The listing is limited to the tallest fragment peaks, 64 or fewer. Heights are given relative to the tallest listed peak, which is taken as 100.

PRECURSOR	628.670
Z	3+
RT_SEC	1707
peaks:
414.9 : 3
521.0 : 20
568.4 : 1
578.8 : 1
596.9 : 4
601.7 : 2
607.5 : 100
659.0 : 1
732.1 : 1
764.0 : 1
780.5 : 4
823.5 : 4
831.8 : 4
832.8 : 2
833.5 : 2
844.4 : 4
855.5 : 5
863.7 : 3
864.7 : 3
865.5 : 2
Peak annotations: 414.9 -> b3²⁺; 521.0 -> b5²⁺; 844.4 -> y6; 855.5 -> b10²⁺
Top candidate: (tmt)-QIK(tmt)PDM(ox)ETYER, probability 99%
Monoisotopic mass: 1882.9864 Da | Intensity explained: 19% | Cleavages seen: 3 of 10 | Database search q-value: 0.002 | Protein: Pre-mRNA-splicing factor SYF2 (SYF2, O95926) | Protein positions: 141-151 | Protein's organism: Homo sapiens | Observed mass: 1882.988 Da | Order not fixed by the main ion series: Q1-K3, P4-D5, M6-E10

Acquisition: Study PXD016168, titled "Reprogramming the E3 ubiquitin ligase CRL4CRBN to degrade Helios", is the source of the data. Sample species: Homo sapiens. Conditions of this sample: run type: fraction series; strain: Jurkat; material: cells; health: T-cell acute lymphoblastic leukemia cell line; time: 4 hours; tmt channels: vehicle (DMSO) x3, ALV1 1 µM, ALV2 1 µM; fraction: 16. Proteolysis was carried out with trypsin. The measurements used Orbitrap Fusion Lumos as the mass spectrometer and CID for fragmentation. Fragment masses are of low resolution, good to about 0.5 m/z.